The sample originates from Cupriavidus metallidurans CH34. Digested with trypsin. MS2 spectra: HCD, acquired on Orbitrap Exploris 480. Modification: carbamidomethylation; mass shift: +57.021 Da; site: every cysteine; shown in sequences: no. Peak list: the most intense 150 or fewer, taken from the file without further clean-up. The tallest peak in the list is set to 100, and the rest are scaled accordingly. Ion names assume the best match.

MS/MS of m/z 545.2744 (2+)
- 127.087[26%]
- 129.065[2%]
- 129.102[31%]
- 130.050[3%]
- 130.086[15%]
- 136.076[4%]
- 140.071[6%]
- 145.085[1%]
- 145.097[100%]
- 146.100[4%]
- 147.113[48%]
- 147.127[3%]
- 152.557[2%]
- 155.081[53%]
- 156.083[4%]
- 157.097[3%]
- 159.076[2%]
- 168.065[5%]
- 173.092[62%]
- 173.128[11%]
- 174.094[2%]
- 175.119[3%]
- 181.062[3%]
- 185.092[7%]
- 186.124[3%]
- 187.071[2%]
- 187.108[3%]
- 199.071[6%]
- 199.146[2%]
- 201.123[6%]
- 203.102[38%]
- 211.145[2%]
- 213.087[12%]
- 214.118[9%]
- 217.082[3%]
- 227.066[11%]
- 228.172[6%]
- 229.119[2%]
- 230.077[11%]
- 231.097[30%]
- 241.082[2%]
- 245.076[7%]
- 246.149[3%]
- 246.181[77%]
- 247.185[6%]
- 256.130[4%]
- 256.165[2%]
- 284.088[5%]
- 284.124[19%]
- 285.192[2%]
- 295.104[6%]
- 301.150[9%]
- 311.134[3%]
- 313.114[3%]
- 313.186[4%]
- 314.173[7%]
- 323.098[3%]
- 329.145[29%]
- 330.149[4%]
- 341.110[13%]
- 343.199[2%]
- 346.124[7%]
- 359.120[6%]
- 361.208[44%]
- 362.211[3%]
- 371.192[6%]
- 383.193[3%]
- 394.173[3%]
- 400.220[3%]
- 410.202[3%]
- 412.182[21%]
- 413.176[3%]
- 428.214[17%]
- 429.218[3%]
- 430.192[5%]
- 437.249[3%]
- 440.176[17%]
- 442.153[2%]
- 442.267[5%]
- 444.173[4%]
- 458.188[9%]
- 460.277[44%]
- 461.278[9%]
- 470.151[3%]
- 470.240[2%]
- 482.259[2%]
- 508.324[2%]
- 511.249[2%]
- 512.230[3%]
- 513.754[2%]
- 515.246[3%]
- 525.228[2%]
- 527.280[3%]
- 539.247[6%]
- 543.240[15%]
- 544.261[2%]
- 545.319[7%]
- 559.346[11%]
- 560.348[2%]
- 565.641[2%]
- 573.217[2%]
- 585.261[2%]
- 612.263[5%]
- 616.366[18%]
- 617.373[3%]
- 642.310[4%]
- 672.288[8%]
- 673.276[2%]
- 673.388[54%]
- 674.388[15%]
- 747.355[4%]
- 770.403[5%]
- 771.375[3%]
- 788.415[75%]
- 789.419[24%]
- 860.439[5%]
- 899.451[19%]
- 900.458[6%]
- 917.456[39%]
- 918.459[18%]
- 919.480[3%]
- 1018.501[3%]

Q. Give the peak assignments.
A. 147.113: y(1) +K | 246.181: y(2) +V | 361.208: y(3) +D | 460.277: y(4) +V | 559.346: y(5) +V | 616.366: y(6) +G | 673.388: y(7) +G | 788.415: y(8) +N[+0.9840] | 917.456: y(9) +E | 1018.501: y(10) +T | 173.092: b(2) +AT | 129.102: y(1)-H2O | 130.086: y(1)-NH3 | 228.172: y(2)-H2O | 343.199: y(3)-H2O | 442.267: y(4)-H2O | 770.403: y(8)-H2O | 899.451: y(9)-H2O | 155.081: b(2)-H2O | 284.124: b(3)-H2O | 612.263: b(7)-H2O | 145.097: a(2) | 157.097: internal GV | 199.146: internal VV | 203.102: internal TE-CO | 213.087: internal TE-H2O | 214.118: internal GGV | 217.082: internal EN[+0.9840]-CO | 227.066: internal EN[+0.9840]-H2O | 230.077: internal N[+0.9840]GG | 231.097: internal TE | 245.076: internal EN[+0.9840] | 256.165: internal GVV | 313.186: internal GGVV | 314.173: internal VVD | 329.145: internal N[+0.9840]GGV | 346.124: internal TEN[+0.9840] | 359.120: internal EN[+0.9840]GG | 371.192: internal GVVD | 146.100: a(2) M+1 | 156.083: b(2)-H2O M+1 | 174.094: b(2) M+1 | 247.185: y(2) M+1 | 330.149: internal N[+0.9840]GGV M+1 | 362.211: y(3) M+1 | 461.278: y(4) M+1 | 560.348: y(5) M+1 | 617.373: y(6) M+1 | 674.388: y(7) M+1 | 789.419: y(8) M+1 | 900.458: y(9)-H2O M+1 | 918.459: y(9) M+1

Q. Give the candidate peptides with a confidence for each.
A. ATEN[+0.9840]GGVVDVK (99%)

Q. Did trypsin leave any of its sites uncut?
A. No.

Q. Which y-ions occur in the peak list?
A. y1, y2, y3, y4, y5, y6, y7, y8, y9 and y10.

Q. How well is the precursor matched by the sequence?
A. Compared with the calculated m/z (545.2748), the error amounts to -0.7 ppm.